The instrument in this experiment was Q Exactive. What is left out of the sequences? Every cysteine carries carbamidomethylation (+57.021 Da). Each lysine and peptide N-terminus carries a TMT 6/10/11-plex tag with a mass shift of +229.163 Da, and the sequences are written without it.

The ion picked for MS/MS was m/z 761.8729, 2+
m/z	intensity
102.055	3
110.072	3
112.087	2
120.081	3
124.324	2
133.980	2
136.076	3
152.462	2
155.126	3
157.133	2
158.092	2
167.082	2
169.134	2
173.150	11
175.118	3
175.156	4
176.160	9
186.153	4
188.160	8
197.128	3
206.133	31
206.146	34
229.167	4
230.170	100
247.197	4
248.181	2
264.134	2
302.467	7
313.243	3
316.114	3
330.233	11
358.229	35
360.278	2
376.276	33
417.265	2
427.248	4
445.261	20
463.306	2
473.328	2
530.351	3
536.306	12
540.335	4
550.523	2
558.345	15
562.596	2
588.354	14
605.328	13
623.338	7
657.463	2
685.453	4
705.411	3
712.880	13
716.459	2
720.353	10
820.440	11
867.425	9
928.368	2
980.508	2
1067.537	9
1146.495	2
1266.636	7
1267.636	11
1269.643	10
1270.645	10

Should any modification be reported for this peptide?
Yes, this peptide has phosphorylation on S6.

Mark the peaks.
120.081 -> immonium F | 230.170 -> tag ion | 330.233 -> a1 | 358.229 -> b1 | 376.276 -> y1 | 417.265 -> a2 | 427.248 -> b2-18 | 445.261 -> b2 | 530.351 -> a3 | 536.306 -> y2 | 540.335 -> b3-18 | 558.345 -> b3 | 605.328 -> y3-98 | 705.411 -> b4 | 712.880 -> prec-98^2+ | 720.353 -> y4-98 | 820.440 -> b5 | 867.425 -> y5-98 | 980.508 -> y6-98 | 1067.537 -> y7-98

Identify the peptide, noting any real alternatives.
- QSLFDS(+79.97)CK [0.99]